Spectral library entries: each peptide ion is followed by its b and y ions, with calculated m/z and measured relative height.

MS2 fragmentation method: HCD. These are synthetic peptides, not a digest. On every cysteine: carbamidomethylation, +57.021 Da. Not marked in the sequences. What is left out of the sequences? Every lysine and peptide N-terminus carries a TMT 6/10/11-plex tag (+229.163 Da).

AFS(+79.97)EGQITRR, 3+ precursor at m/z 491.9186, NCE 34
<peaks>
> (166.114, 2) = y2^2
> (175.119, 52) = y1
> (216.638, 3) = y3^2
> (273.180, 8) = y4^2
> (301.207, 15) = b1
> (331.220, 2) = y2
> (337.209, 4) = y5^2
> (365.720, 100) = y6^2
> (430.241, 18) = y7^2
> (432.268, 12) = y3
> (448.276, 15) = b2
> (545.352, 7) = y4
> (730.432, 1) = y6
</peaks>

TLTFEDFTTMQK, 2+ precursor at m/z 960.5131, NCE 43
<peaks>
> (331.218, 100) = b1
> (376.276, 48) = y1
> (444.302, 53) = b2
> (504.334, 25) = y2
> (545.350, 44) = b3
> (635.375, 16) = y3
> (692.418, 14) = b4
> (736.422, 12) = y4
> (821.461, 13) = b5
> (837.470, 9) = y5
> (936.488, 39) = b6
> (984.539, 7) = y6
> (1083.556, 6) = b7
> (1099.566, 4) = y7
> (1184.604, 5) = b8
> (1228.608, 2) = y8
> (1285.651, 2) = b9
> (1375.677, 2) = y9
</peaks>

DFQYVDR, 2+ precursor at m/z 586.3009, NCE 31
<peaks>
> (175.119, 100) = y1
> (290.146, 4) = y2
> (345.197, 28) = b1
> (389.214, 1) = y3
> (492.266, 10) = b2
> (552.278, 7) = y4
> (620.324, 41) = b3
> (680.336, 5) = y5
> (783.387, 37) = b4
> (827.405, 35) = y6
> (882.456, 22) = b5
> (997.483, 80) = b6
</peaks>

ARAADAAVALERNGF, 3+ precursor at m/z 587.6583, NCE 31
<peaks>
> (166.086, 2) = y1
> (223.108, 2) = y2
> (229.158, 2) = b2^2
> (300.195, 1) = b4^2
> (357.708, 100) = b5^2
> (368.193, 1) = y6^2
> (393.227, 9) = b6^2
> (403.711, 1) = y7^2
> (428.746, 18) = b7^2
> (478.280, 30) = b8^2
> (493.252, 6) = y4
> (513.798, 25) = b9^2
> (570.340, 10) = b10^2
> (622.294, 8) = y5
> (634.862, 10) = b11^2
> (712.912, 1) = b12^2
> (714.410, 1) = b5
> (735.378, 12) = y6
> (785.447, 2) = b6
> (806.416, 22) = y7
> (856.484, 5) = b7
> (905.484, 6) = y8
> (955.552, 2) = b8
> (976.521, 4) = y9
> (1026.589, 2) = b9
> (1047.558, 22) = y10
</peaks>

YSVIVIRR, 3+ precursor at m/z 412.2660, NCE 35
<peaks>
> (175.119, 100) = y1
> (222.656, 3) = y3^2
> (272.190, 5) = y4^2
> (328.732, 6) = y5^2
> (378.266, 2) = y6^2
> (393.234, 12) = b1
> (421.782, 10) = y7^2
> (444.304, 9) = y3
> (480.266, 46) = b2
> (530.839, 10) = b7^2
> (543.373, 12) = y4
> (579.334, 40) = b3
> (656.457, 3) = y5
> (692.418, 14) = b4
> (791.486, 4) = b5
> (842.557, 2) = y7
> (904.570, 1) = b6
</peaks>

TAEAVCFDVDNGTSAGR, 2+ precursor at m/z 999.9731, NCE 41
<peaks>
> (175.119, 29) = y1
> (232.140, 8) = y2
> (303.178, 10) = y3
> (331.218, 46) = b1
> (390.210, 10) = y4
> (402.255, 34) = b2
> (491.257, 5) = y5
> (531.298, 92) = b3
> (548.279, 13) = y6
> (602.335, 72) = b4
> (662.322, 100) = y7
> (701.403, 39) = b5
> (777.349, 6) = y8
> (861.434, 15) = b6
> (876.417, 40) = y9
> (991.444, 7) = y10
> (1123.529, 17) = b8
> (1298.543, 4) = y12
</peaks>

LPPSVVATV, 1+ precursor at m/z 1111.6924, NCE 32
<peaks>
> (343.254, 50) = b1
> (440.307, 11) = b2
> (624.392, 9) = b4
> (672.393, 4) = y7
> (723.460, 17) = b5
> (769.445, 100) = y8
> (822.529, 14) = b6
> (893.566, 9) = b7
> (994.613, 4) = b8
</peaks>

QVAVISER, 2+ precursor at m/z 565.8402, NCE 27
<peaks>
> (175.119, 100) = y1
> (304.162, 7) = y2
> (358.229, 45) = b1
> (391.194, 8) = y3
> (457.297, 21) = b2
> (504.278, 6) = y4
> (528.334, 22) = b3
> (603.346, 10) = y5
> (627.403, 46) = b4
> (674.383, 22) = y6
> (740.487, 40) = b5
> (773.452, 31) = y7
> (827.519, 15) = b6
> (956.561, 40) = b7
</peaks>

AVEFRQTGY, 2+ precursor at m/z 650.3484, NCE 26
<peaks>
> (182.081, 19) = y1
> (239.103, 13) = y2
> (301.207, 24) = b1
> (340.150, 10) = y3
> (400.276, 15) = b2
> (416.748, 41) = b5^2
> (480.777, 20) = b6^2
> (529.318, 96) = b3
> (531.301, 9) = b7^2
> (676.387, 20) = b4
> (771.378, 100) = y6
> (832.488, 12) = b5
> (900.421, 22) = y7
> (999.489, 44) = y8
</peaks>

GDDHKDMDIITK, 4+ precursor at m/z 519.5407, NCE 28
<peaks>
> (239.165, 3) = y2^2
> (295.707, 2) = y3^2
> (327.656, 2) = b4^2
> (337.859, 2) = b5^3
> (376.201, 11) = b6^3
> (376.276, 14) = y1
> (402.219, 3) = b2
> (419.881, 4) = b7^3
> (458.224, 100) = b8^3
> (477.323, 52) = y2
> (495.918, 37) = b9^3
> (506.285, 2) = b5^2
> (517.246, 2) = b3
> (533.613, 7) = b10^3
> (563.798, 3) = b6^2
> (567.296, 1) = b11^3
> (590.407, 16) = y3
> (629.319, 1) = b7^2
> (686.832, 23) = b8^2
> (703.492, 3) = y4
> (743.374, 14) = b9^2
> (799.916, 2) = b10^2
> (818.518, 2) = y5
</peaks>

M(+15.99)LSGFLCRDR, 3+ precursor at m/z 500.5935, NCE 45
<peaks>
> (175.119, 100) = y1
> (223.627, 3) = y3^2
> (290.146, 17) = y2
> (303.642, 4) = y4^2
> (360.185, 8) = y5^2
> (377.206, 16) = b1
> (433.719, 4) = y6^2
> (462.229, 30) = y7^2
> (505.745, 19) = y8^2
> (562.287, 16) = y9^2
> (577.322, 3) = b3
> (606.278, 4) = y4
> (634.343, 7) = b4
> (719.362, 1) = y5
> (781.412, 1) = b5
> (923.452, 1) = y7
</peaks>

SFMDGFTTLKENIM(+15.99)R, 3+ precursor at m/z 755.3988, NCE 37
<peaks>
> (175.119, 77) = y1
> (317.202, 31) = b1
> (464.271, 23) = b2
> (595.311, 15) = b3
> (710.338, 100) = b4
> (767.360, 38) = b5
> (777.929, 8) = y11^2
> (793.936, 31) = b10^2
> (858.458, 38) = b11^2
> (914.428, 23) = b6
> (915.479, 62) = b12^2
> (972.021, 15) = b13^2
> (1015.476, 15) = b7
> (1045.539, 15) = b14^2
</peaks>